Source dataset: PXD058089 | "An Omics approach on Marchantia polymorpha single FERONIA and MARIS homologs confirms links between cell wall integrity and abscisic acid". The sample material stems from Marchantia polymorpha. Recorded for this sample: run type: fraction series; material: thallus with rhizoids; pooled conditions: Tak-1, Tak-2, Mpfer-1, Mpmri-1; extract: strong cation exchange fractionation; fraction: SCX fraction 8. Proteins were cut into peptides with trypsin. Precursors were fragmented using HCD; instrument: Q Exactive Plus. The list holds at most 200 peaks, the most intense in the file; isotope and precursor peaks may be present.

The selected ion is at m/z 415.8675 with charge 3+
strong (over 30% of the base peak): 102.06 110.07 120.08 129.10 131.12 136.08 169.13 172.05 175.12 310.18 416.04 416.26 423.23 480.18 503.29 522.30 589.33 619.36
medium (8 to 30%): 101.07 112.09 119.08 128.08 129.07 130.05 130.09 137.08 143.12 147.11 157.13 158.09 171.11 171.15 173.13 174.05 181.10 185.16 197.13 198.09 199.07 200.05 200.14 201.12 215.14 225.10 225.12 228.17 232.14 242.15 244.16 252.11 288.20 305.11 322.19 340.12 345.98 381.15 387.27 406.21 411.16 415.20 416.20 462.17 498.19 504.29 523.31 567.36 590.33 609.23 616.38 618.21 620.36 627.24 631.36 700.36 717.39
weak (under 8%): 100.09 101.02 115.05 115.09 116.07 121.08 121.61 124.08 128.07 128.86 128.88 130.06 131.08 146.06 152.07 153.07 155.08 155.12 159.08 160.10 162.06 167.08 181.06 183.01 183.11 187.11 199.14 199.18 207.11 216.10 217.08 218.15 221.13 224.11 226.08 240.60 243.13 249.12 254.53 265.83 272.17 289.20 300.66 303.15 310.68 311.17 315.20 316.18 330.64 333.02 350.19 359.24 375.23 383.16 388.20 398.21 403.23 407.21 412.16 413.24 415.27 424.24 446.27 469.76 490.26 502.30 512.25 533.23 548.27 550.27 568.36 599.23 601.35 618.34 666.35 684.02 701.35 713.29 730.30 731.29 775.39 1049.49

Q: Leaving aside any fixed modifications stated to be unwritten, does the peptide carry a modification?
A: None to report.

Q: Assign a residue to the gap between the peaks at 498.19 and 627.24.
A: The distance between the peaks is 129.05, which fits the residue mass of glutamate (E), 129.04.

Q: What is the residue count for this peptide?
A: 11 residues in total.

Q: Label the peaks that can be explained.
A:
175.12  y1
322.19  y2
423.23  y3
522.30  y4
619.36  y5
310.18  y5(2+)
225.10  b2
340.12  b3
411.16  b4
498.19  b5
627.24  b6
158.09  y1-NH3
406.21  y3-NH3
601.35  y5-H2O
480.18  b5-H2O
240.60  b5-H2O(2+)
609.23  b6-H2O
305.11  b6-H2O(2+)
383.16  a4
102.06  imm(E)
110.07  imm(H)
112.09  imm(R-NH3)
120.08  imm(F)
121.08  imm(F) M+1
310.68  y5(2+) M+1
424.24  y3 M+1
523.31  y4 M+1
620.36  y5 M+1

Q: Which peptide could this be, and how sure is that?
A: HSDASEPVTFR [0.99]

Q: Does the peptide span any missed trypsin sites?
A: No missed sites.

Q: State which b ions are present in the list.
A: b2, b3, b4, b5 and b6.

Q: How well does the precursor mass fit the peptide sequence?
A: The theoretical m/z is 415.8668, which gives an error of +1.7 ppm.

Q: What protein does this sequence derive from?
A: Uncharacterized protein (AXG93_4805s1070, A0A176VI45), residues 1948 to 1958.